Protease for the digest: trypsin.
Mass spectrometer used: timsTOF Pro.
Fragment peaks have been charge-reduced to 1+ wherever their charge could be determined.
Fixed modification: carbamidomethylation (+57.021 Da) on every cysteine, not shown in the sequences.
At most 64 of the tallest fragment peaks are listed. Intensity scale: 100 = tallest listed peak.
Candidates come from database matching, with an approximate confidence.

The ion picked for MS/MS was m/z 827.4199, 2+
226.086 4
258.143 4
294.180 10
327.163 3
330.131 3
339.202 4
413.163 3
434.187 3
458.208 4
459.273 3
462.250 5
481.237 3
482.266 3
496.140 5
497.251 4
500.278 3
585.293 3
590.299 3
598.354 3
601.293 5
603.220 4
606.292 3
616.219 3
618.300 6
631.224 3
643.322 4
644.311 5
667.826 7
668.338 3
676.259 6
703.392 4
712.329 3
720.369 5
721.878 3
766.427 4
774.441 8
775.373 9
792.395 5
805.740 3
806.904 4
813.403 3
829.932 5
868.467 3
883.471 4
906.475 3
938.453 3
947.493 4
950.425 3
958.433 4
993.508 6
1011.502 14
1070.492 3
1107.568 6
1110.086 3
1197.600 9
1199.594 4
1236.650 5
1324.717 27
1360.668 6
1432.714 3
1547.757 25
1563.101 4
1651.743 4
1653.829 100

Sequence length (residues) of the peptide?
The peptide is 13 residues long.

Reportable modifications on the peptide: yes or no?
None to report.

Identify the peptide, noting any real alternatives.
  VDDVRPEVTWYFK | 0.99

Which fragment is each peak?
1653.829	precursor
1324.717	y10
1011.502	b9
294.180	y2
1197.600	b10
993.508	b9-H2O
1360.668	b11
720.369	y11^2+
497.251	b9-H2O^2+
643.322	y4
330.131	b3
590.299	b10-H2O^2+
585.293	b5

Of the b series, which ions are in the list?
b3, b5, b9, b10 and b11.

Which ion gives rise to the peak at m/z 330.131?
The peak at m/z 330.131 is the ion b3, which here means the first 3 residues (VDD), charge 1+.

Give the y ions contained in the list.
y2, y4, y10 and y11.